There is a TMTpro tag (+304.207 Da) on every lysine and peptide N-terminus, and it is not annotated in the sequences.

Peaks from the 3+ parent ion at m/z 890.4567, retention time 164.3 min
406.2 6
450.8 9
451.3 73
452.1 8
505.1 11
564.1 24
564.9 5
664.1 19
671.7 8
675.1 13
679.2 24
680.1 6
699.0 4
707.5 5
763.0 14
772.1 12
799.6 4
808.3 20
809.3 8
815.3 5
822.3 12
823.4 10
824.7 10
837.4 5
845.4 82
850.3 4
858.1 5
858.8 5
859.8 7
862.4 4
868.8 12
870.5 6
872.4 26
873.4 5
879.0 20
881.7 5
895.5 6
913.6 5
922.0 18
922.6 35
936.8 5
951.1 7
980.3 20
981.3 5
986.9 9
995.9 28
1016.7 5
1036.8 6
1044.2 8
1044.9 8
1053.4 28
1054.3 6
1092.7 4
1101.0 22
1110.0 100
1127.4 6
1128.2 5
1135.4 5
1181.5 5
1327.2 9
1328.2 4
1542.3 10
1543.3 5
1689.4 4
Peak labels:
- b1, 406.2
- y1, 451.3
- y1 iso1, 452.1
- b2, 505.1
- y2, 564.1
- y2 iso1, 564.9
- b9^2, 664.1
- y9^2, 671.7
- b4, 675.1
- y3, 679.2
- y3 iso1, 680.1
- b10^2, 707.5
- b11^2, 772.1
- y4, 808.3
- y4 iso1, 809.3
- b5, 822.3
- b12^2, 845.4
- y12^2, 859.8
- y5-NH3, 862.4
- y5, 879.0
- b14-H2O^2, 922.6
- b6, 951.1
- y6, 980.3
- y6 iso1, 981.3
- b15-H2O^2, 986.9
- b15^2, 995.9
- b16-H2O^2, 1044.2
- b16^2, 1053.4
- b17-H2O^2, 1101.0
- b17^2, 1110.0
- y7, 1127.4
- b9, 1327.2
- b9 iso1, 1328.2
- b11, 1542.3
- b11 iso1, 1543.3
- b12, 1689.4
Possible sequences: {"TVGLFEDNM[+15.9949]SQFTAEDLK": "very strong"}
Formula: C105[13C]14H187N23[15N]4O39S
Calculated mass: 2668.3551 Da
Mass error: -2.6 ppm
Explained intensity: 76%
Backbone bonds with an ion: 14 of 17
Observed mass: 2668.348 Da
Order not shown by the fragments: G3-L4, D7-M9

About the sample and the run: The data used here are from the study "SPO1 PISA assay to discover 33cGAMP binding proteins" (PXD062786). The origin of the sample is Bacillus phage SPO1. Recorded for this sample: material: phage-infected cell lysate; extract: soluble protein after heat treatment (PISA); multiplexed conditions: buffer control, 3′3′-cGAMP 200 µM, 3′3′-cGG 200 µM; heat gradient 48–58 °C. Digest: trypsin. Spectra were acquired by CID fragmentation; the instrument was Orbitrap Eclipse. Low-resolution MS/MS; allow 0.5 m/z on fragment masses.